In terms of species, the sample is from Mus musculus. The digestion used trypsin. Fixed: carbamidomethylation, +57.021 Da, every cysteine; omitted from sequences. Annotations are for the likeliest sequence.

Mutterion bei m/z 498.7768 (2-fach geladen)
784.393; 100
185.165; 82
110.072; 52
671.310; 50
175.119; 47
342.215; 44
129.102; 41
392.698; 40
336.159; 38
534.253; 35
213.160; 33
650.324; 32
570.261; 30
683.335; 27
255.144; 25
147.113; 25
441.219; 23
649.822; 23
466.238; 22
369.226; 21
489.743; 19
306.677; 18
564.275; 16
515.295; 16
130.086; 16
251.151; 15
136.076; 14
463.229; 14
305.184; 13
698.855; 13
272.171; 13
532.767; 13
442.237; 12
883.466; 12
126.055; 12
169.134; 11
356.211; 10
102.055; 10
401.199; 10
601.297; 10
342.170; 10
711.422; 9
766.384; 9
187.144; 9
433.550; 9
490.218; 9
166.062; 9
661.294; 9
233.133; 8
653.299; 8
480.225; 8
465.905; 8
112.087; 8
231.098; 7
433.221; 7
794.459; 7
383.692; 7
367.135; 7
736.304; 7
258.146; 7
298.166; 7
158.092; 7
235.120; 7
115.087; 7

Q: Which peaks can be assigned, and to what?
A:
m/z 110.072: imm H
m/z 129.102: y_1-H2O
m/z 130.086: y_1-NH3
m/z 147.113: y_1
m/z 185.165: a_2
m/z 213.160: b_2
m/z 251.151: int IH
m/z 305.184: y_3
m/z 336.159: y_6^2+
m/z 367.135: int HND
m/z 383.692: y_7-H2O^2+
m/z 392.698: y_7^2+
m/z 442.237: y_8^2+
m/z 534.253: y_5
m/z 653.299: y_6-H2O
m/z 671.310: y_6
m/z 766.384: y_7-H2O
m/z 784.393: y_7
m/z 883.466: y_8

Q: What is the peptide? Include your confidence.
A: LVIHNDGTK
Confidence: 99%

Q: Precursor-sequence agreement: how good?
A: Taking 498.7773 as the calculated m/z, the error equals -0.9 ppm.

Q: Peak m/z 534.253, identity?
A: Ion y_5 is the peak at m/z 534.253: the last 5 residues (NDGTK), charge 1+.

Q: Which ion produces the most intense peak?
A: m/z 784.393 corresponds to y_7, i.e. the last 7 residues (IHNDGTK), charge 1+.